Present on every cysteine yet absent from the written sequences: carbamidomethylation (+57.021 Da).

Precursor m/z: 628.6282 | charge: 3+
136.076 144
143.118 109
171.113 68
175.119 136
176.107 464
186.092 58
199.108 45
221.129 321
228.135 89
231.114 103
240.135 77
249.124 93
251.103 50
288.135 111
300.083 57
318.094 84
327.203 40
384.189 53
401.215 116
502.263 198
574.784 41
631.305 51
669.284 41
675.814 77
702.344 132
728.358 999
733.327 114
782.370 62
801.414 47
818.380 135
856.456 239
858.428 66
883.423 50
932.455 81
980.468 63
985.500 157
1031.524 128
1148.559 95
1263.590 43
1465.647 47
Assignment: FTGIDSDYEKPETPER
Certainty: 0.99
Modifications: none
Calculated mass: 1882.8585 Da
Mass error: +2.3 ppm
Explained intensity: 72%
Organism: Homo sapiens
Precursor neutral mass: 1882.863 Da
Order taken from the database: F1-T2, G3-I4, P14-E15
Fragment assignments: 175.119 = y1, 401.215 = y3, 502.263 = y4, 631.305 = y5, 728.358 = y6, 856.456 = y7, 985.500 = y8, 1148.559 = y9, 574.784 = y9²⁺, 1263.590 = y10, 675.814 = y11²⁺, 1465.647 = y12, 733.327 = y12²⁺, 818.380 = y14²⁺, 249.124 = b2, 384.189 = y3-NH3, 231.114 = b2-H2O, 288.135 = b3-H2O, 221.129 = a2, 143.118 = internal GI-CO, 171.113 = internal GI, 199.108 = internal TP, 300.083 = internal DSD-H2O, 318.094 = internal DSD, 136.076 = imm(Y)

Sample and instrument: Origin (species): Homo sapiens. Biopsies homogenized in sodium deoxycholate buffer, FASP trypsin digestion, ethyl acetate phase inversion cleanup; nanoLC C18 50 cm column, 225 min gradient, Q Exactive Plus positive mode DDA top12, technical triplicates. The sample: material: colon mucosa biopsy (sigmoid); clinical group: ulcerative colitis (non-inflamed tissue); method: nanoLC C18, Q Exactive Plus, positive DDA, label-free. MS2 fragmentation method: HCD.